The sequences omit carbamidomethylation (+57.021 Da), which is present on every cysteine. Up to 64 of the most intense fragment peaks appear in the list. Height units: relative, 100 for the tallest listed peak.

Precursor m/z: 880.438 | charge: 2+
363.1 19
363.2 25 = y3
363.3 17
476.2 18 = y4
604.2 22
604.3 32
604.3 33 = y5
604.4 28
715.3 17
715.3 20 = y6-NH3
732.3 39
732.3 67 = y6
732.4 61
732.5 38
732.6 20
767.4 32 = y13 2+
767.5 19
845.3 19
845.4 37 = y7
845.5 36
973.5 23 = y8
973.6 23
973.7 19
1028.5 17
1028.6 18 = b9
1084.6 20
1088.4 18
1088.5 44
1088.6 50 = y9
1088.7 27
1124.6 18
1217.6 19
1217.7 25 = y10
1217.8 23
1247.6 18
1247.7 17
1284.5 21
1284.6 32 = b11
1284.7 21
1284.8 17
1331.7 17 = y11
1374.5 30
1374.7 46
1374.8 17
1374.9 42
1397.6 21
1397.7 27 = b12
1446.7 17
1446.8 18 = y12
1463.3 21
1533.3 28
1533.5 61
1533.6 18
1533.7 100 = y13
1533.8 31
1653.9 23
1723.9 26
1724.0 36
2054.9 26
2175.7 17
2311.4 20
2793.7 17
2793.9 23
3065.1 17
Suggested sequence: LISDNEDQIQQITDK, 0.99
Theoretical neutral mass: 1758.8636 Da
Share of listed intensity explained: 31%
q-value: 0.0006
From protein: Ribosome-recycling factor (frr, P61306)
Measured neutral mass: 1758.861 Da
Residues the ladder does not order: T13-K15

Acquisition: The study's record names Mycoplasmoides genitalium G37 and Mycoplasma mycoides subsp. capri str. GM12. The study tests whether the surface protein hexosylation system, which uses hexoses cleaved from exogenous oligosaccharides, is conserved in minimal-genome mycoplasmas, including the synthetic minimal bacterium JCVI-Syn3A. Membrane-enriched proteins were digested and analysed by LC-MS/MS to find hexosylated peptides and sites. Sample details: strain: JCVI-Syn3A; material: membrane-enriched cell fraction; genotype: synthetic minimal genome; medium: SP4 medium with 3 mg/mL maltose; time: stationary phase; extract: trypsin/Lys-C digest, C18 cleanup. Digest: trypsin. The instrument used was LTQ Orbitrap Velos Pro. Low-resolution MS/MS; allow 0.5 m/z on fragment masses.